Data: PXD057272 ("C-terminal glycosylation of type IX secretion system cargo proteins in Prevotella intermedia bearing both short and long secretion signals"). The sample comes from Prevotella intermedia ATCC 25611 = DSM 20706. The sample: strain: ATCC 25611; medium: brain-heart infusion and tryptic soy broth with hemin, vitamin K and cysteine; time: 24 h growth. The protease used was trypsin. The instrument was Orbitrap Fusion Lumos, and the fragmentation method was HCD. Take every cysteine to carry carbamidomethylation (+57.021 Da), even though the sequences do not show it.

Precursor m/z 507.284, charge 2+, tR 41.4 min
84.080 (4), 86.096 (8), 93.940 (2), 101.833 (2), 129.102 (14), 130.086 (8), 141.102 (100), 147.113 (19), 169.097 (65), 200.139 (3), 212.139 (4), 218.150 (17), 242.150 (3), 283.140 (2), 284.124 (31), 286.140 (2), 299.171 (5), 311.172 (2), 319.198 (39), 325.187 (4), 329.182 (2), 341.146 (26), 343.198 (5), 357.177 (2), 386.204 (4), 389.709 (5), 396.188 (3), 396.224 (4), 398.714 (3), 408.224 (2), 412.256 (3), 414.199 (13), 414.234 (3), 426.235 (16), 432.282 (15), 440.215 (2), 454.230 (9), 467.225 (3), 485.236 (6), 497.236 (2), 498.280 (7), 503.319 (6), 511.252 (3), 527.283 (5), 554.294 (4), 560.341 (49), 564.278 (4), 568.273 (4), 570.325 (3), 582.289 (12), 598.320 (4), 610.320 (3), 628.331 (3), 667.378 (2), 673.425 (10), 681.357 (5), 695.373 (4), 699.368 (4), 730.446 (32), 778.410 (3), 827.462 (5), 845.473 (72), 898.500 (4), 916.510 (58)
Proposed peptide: PADGIGAITAK - 0.99
Molecular formula: C44H76N12O15; Theoretical neutral mass: 1012.5553 Da; Share of listed intensity explained: 87%; Bond coverage: 10 of 10; Peptide ends: one end was not made by the enzyme; Order taken from the database: none
Fragment annotation: a2 at 141.102 | y9 at 845.473 | b2 at 169.097 | y10 at 916.510 | y6 at 560.341 | y3 at 319.198 | y8 at 730.446 | b3 at 284.124 | b4 at 341.146 | y1 at 147.113 | y2 at 218.150 | a5 at 426.235 | y4 at 432.282 | y1-18 at 129.102 | b7 at 582.289 | y7 at 673.425 | b5 at 454.230 | immonium L/I at 86.096 | y1-17 at 130.086 | precursor-18^2+ at 498.280 | y5 at 503.319 | internal-GIGA at 299.171 | y9-18 at 827.462 | internal-GAIT at 343.198 | y10-18 at 898.500 | a7 at 554.294 | immonium K-17 at 84.080 | b7-18 at 564.278 | b8 at 695.373 | b9-18 at 778.410 | y2-18 at 200.139 | b6 at 511.252 | internal-IGA at 242.150 | y9-18^2+ at 414.234 | a8 at 667.378 | internal-DGI at 286.140 | internal-ADGI at 357.177